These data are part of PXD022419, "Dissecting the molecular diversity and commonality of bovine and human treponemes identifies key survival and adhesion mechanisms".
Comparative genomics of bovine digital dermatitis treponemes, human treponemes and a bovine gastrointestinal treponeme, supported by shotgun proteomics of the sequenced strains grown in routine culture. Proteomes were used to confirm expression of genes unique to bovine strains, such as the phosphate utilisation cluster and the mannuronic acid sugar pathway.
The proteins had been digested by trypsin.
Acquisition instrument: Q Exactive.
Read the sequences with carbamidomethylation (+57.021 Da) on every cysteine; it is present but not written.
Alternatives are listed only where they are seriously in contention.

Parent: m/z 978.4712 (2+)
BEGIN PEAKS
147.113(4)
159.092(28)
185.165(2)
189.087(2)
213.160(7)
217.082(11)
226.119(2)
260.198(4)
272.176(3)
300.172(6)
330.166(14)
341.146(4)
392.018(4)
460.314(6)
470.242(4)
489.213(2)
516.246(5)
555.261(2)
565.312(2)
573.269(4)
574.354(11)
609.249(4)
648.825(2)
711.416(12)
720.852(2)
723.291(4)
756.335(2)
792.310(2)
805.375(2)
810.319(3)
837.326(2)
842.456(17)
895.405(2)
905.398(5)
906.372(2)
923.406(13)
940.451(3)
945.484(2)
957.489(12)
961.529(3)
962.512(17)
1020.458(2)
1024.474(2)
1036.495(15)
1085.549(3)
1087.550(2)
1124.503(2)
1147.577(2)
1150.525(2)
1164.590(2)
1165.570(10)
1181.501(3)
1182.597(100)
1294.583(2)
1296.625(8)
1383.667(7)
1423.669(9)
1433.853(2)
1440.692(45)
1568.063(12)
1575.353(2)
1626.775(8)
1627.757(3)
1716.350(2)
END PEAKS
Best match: TDLWGSNPQDMHNSLIK (prob. 99%)
Modifications: none
Elemental formula: C84H130N24O28S
Calculated mass: 1954.9207 Da
Intensity explained: 75%
Bonds covered: 14 of 16
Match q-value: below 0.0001
Observed mass: 1954.928 Da
Stretches of unproven order: T1-D2, S14-L15
Annotated peaks:
* 147.113 = y(1)
* 159.092 = imm. W
* 189.087 = a(2)
* 217.082 = b(2)
* 226.119 = int PQ
* 260.198 = y(2)
* 272.176 = int LW-CO
* 300.172 = int LW
* 330.166 = b(3)
* 341.146 = int PQD
* 460.314 = y(4)
* 470.242 = y(8)-H2O²⁺
* 516.246 = b(4)
* 555.261 = b(5)-H2O
* 573.269 = b(5)
* 574.354 = y(5)
* 609.249 = int PQDMH
* 648.825 = y(11)²⁺
* 711.416 = y(6)
* 720.852 = y(13)²⁺
* 723.291 = int PQDMHN
* 756.335 = b(7)-H2O
* 805.375 = y(14)-NH3²⁺
* 842.456 = y(7)
* 940.451 = y(8)-NH3
* 957.489 = y(8)
* 1085.549 = y(9)
* 1164.590 = y(10)-H2O
* 1165.570 = y(10)-NH3
* 1182.597 = y(10)
* 1296.625 = y(11)
* 1383.667 = y(12)
* 1423.669 = y(13)-NH3
* 1440.692 = y(13)
* 1626.775 = y(14)